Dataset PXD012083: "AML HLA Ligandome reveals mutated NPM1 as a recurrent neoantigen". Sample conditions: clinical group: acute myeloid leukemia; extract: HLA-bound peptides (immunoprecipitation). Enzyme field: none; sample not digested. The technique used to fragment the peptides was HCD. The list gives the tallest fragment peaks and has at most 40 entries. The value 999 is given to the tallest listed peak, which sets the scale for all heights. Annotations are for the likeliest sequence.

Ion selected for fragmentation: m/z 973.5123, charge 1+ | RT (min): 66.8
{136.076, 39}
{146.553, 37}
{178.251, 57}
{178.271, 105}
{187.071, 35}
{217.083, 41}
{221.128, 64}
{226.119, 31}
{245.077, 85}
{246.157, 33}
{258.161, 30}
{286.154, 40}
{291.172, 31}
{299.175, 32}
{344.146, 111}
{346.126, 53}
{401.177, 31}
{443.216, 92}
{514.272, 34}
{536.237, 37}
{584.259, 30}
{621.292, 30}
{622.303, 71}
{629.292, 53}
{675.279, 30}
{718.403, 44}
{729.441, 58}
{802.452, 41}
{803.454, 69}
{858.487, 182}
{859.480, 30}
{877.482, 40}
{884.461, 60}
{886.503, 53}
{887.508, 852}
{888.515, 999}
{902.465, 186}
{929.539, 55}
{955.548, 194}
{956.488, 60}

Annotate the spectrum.
246.157 [y2 +RA] | 729.441 [y6] | 858.487 [y7 +E] | 245.077 [b2 +DE] | 344.146 [b3 +V] | 443.216 [b4 +V] | 629.292 [b5 +W] | 884.461 [b7 +VR] | 514.272 [y4-NH3] | 217.083 [a2] | 956.488 [prec-NH3]

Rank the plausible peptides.
* DEVVWVRA (confident)

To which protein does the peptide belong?
Aspartate--tRNA ligase, cytoplasmic (DARS1, P14868), residues 57 to 64.

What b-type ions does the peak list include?
b2, b3, b4, b5 and b7.

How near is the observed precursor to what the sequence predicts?
Calc. m/z 973.5102, error +2.2 ppm.

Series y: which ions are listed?
y2, y6 and y7.